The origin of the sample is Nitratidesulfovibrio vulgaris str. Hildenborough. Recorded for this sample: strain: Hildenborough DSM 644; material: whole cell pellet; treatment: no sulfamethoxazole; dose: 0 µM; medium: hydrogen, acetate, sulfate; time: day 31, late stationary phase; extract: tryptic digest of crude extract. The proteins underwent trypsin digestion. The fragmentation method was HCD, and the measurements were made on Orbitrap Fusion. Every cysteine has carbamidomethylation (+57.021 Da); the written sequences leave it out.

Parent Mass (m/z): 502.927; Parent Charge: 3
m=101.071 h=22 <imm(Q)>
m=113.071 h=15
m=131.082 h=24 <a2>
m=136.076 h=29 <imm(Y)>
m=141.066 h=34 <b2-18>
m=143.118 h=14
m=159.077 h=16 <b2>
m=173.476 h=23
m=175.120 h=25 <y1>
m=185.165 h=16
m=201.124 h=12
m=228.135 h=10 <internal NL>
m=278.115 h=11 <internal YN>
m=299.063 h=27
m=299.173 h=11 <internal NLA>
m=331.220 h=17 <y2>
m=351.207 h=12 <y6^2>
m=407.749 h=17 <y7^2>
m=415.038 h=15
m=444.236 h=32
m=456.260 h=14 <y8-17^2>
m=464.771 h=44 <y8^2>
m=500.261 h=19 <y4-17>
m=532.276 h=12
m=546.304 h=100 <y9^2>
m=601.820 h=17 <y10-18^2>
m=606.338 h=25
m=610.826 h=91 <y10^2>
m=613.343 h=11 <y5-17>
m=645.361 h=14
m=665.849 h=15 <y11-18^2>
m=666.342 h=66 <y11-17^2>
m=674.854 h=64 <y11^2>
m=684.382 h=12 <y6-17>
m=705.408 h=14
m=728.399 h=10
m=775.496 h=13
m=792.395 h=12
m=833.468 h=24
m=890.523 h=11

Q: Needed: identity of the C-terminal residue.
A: Arginine, written R.

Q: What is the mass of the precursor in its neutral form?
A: Multiplying (m/z − 1.00728) by 3 gives a neutral mass of 1505.759 Da.

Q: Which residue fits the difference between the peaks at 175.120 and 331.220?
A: Gap 156.100: arginine (R), residue mass 156.101.

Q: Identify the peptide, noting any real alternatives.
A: GTQEYNLALGERR
Conf.: high, 99%

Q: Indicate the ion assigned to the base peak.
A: At m/z 546.304: y9^2, corresponding to the last 9 residues (YNLALGERR), charge 2+.

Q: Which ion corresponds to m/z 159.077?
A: m/z 159.077 = b2; the first 2 residues (GT), charge 1+.